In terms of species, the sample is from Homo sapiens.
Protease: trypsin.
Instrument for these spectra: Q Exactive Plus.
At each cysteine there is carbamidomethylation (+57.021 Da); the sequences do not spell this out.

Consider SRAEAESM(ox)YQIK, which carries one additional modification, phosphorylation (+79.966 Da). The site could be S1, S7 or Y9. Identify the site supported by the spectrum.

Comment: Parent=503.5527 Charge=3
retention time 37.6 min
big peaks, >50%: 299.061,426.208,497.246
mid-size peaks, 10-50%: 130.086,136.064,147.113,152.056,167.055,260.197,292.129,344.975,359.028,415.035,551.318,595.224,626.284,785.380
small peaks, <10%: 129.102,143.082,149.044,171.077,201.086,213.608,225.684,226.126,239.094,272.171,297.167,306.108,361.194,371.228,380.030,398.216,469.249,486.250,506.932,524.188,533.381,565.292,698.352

The fragment evidence, b4 at 524.188, b5 at 595.224 and y6 at 785.380, agrees with S1 but not with S7. Fits S1, not Y9: y4 at 551.318, b5 at 595.224 and y6 at 785.380. S1 bears the modification, and the peptide is S(ph)RAEAESM(ox)YQIK.

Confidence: 99%
Fragment matches: 129.102 y1-H2O, 130.086 y1-NH3, 147.113 y1, 201.086 int AE, 213.608 b4-H3PO4++, 260.197 y2, 292.129 int YQ, 297.167 b3-H3PO4, 371.228 y3-NH3, 426.208 b4-H3PO4, 497.246 b5-H3PO4, 524.188 b4, 551.318 y4, 595.224 b5, 626.284 b6-H3PO4, 698.352 y5, 785.380 y6